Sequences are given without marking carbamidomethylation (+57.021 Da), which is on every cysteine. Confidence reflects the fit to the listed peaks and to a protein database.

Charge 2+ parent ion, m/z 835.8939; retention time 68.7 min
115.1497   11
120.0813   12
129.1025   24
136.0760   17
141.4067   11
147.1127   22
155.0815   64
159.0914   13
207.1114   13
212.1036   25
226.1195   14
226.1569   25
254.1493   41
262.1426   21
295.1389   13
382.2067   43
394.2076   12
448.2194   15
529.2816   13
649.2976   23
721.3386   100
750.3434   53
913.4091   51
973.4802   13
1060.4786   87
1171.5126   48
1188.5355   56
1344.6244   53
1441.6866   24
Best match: ASAPGVQFYTSNWDK
Confidence: 99%
Precursor error: -0.2 ppm | Intensity explained: 89% | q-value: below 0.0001
Interpreted peaks:
115.1497   11 <?>
120.0813   12 <immonium F>
129.1025   24 <y1-H2O>
136.0760   17 <immonium Y>
141.4067   11 <?>
147.1127   22 <y1>
155.0815   64 <PG internal>
159.0914   13 <immonium W>
207.1114   13 <?>
212.1036   25 <b3-H2O>
226.1195   14 <APG internal>
226.1569   25 <?>
254.1493   41 <PGV internal>
262.1426   21 <y2>
295.1389   13 <?>
382.2067   43 <PGVQ internal>
394.2076   12 <?>
448.2194   15 <y3>
529.2816   13 <PGVQF internal>
649.2976   23 <y5>
721.3386   100 <y12++>
750.3434   53 <y6>
913.4091   51 <y7>
973.4802   13 <?>
1060.4786   87 <y8>
1171.5126   48 <y9-NH3>
1188.5355   56 <y9>
1344.6244   53 <y11>
1441.6866   24 <y12>

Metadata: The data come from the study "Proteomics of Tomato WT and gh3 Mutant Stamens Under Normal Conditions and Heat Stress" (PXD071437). Species of origin: Solanum lycopersicum. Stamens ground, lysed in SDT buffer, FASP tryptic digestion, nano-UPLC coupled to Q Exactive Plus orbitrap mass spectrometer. Conditions of this sample: strain: Micro-Tom; material: stamens from 10 mm floral buds. Proteins were subjected to digestion with trypsin.